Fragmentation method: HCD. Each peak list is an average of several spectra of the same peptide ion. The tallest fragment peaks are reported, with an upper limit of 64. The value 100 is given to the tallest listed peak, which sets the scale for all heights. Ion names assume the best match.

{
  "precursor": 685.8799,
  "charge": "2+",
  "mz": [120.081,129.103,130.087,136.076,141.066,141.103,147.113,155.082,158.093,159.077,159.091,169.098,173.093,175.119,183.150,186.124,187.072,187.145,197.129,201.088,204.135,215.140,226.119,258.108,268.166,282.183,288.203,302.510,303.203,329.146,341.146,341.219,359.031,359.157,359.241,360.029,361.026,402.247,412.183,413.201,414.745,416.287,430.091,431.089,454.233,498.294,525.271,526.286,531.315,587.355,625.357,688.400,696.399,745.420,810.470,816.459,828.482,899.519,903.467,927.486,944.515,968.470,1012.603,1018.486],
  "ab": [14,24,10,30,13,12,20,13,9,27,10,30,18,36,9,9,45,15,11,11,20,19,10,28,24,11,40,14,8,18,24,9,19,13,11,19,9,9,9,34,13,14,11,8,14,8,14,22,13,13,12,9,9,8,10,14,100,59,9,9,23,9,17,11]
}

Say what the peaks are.
828.48  y8
899.52  y9
187.07  b2
413.20  internal-PSLD
169.10  internal-AP
258.11  b3
159.08  a2
341.15  b4-H2O
129.10  y1-H2O
526.29  internal-PSLDL
204.14  y2
147.11  y1
215.14  internal-TL
173.09  internal-AT
1012.60  y10
187.15  internal-TL-CO
416.29  y4
525.27  b6-H2O
454.23  b5-H2O
414.75  y8++
155.08  internal-AT-H2O
359.16  b4
531.32  y5
141.10  internal-AP-CO
625.36  internal-PSLDLV
282.18  internal-LAP
201.09  internal-EA
197.13  internal-TL-H2O
810.47  y8-H2O
130.09  y1-NH3
186.12  y2-H2O
303.20  y3
498.29  y10-NH3++

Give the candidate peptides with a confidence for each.
GEATLAPSLDLVGK 0.99